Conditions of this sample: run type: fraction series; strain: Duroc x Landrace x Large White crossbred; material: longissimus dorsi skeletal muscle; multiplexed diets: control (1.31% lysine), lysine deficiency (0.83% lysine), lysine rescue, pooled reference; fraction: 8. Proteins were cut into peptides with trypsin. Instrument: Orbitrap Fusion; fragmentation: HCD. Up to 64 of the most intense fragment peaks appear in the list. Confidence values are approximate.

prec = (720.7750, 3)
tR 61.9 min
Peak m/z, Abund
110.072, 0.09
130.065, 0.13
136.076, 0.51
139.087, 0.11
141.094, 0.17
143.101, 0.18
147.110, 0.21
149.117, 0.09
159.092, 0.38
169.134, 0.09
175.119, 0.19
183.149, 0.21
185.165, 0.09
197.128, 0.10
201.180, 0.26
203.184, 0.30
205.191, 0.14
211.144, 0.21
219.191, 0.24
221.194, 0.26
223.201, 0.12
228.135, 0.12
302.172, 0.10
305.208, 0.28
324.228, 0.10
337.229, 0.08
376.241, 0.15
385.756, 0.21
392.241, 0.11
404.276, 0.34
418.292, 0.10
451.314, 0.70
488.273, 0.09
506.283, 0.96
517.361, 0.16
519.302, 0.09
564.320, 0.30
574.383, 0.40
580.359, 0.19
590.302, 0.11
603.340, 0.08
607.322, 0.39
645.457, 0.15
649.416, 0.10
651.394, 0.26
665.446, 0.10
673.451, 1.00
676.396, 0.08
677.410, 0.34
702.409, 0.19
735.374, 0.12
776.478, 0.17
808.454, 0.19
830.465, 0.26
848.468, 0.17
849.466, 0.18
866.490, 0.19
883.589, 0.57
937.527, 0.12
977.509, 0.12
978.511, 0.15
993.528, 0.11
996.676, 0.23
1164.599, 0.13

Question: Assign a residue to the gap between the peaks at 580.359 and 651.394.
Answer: Delta = 71.035; match: alanine (A) (residue mass 71.037).

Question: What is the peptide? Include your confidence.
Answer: [+304.2054]-VLGVPIIVQASQAEK[+304.2054]
Assignment confidence: 99%

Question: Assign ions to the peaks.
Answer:
324.228,int PII
404.276,b1
451.314,y1
517.361,b2
574.383,b3
580.359,y2
645.457,a4
651.394,y3
673.451,b4
848.468,y5-H2O
849.466,y5-NH3
866.490,y5
883.589,b6
937.527,y6
996.676,b7

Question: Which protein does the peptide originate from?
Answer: RNA-binding protein 39 (RBM39, A0A287BAQ0), residues 218 to 232; it is shared, with other genes numbering 1.

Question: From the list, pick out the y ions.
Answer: y1, y2, y3, y5 and y6.

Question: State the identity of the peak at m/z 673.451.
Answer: m/z 673.451 is due to b4, that is, the first 4 residues (VLGV), charge 1+.

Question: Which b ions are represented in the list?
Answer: b1, b2, b3, b4, b6 and b7.